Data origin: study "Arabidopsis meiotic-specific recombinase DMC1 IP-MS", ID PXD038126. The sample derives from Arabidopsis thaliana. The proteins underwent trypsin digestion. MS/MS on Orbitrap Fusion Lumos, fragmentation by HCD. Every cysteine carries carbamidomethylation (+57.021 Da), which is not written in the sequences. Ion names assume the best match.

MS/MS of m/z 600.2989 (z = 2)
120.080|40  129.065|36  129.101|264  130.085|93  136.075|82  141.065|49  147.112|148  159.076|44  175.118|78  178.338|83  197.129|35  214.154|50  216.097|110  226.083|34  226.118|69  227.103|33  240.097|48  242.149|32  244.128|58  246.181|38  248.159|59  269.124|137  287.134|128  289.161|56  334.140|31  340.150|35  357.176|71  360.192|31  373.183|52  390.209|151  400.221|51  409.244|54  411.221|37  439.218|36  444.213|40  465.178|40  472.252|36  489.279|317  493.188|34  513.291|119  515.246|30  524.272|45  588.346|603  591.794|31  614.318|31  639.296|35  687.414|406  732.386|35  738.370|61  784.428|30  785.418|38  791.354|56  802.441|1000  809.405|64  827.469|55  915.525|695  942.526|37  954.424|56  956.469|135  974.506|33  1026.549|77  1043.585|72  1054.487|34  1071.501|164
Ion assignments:
147.112,y_1 +K
246.181,y_2 +V
409.244,y_3 +Y
524.272,y_4 +D
639.296,y_5 +D
738.370,y_6 +V
809.405,y_7 +A
956.469,y_8 +F
1071.501,y_9 +D
244.128,b_2 +KD
791.354,b_7
954.424,b_8 +Y
129.101,y_1-H2O
130.085,y_1-NH3
1054.487,y_9-NH3
226.118,b_2-H2O
227.103,b_2-NH3
373.183,b_3-H2O
591.794,parent-NH3(2+)
120.080,imm. F
136.075,imm. Y
Call: KDFAVDDYVK (confidence 0.99)
Chemical formula: C55H82N12O18 | Calculated mass: 1198.5870 Da | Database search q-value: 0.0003